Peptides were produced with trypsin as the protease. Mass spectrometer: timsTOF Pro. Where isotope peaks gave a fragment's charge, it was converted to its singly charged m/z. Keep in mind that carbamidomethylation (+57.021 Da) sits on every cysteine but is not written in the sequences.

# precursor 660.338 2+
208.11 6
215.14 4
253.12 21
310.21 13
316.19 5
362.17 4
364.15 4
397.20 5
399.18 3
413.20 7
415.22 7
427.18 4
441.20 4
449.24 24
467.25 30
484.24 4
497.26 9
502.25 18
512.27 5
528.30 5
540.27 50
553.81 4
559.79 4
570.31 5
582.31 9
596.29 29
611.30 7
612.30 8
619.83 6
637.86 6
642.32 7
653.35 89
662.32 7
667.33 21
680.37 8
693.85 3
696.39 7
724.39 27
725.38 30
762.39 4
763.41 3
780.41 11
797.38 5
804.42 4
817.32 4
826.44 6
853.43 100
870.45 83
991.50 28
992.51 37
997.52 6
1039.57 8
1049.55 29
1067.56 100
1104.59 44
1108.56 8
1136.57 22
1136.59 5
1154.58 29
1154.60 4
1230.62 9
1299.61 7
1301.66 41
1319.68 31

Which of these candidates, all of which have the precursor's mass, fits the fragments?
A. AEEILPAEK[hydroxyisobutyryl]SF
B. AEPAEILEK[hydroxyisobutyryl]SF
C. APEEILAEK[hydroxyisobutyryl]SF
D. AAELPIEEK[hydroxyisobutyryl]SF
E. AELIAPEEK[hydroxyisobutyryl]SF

C; APEEILAEK[hydroxyisobutyryl]SF.

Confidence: good
What each peak is: 253.12 = y2, 467.25 = y3, 596.29 = y4, 667.33 = y5, 780.41 = y6, 427.18 = b4, 540.27 = b5, 653.35 = b6, 724.39 = b7, 853.43 = b8, 1067.56 = b9, 1154.60 = b10, 449.24 = y3-18, 762.39 = y6-18, 1230.62 = y10-18, 1049.55 = b9-18, 1136.59 = b10-18, 1039.57 = a9, 415.22 = AEK[hydroxyisobutyryl] internal, 502.25 = AEK[hydroxyisobutyryl]S internal, 582.31 = PEEIL internal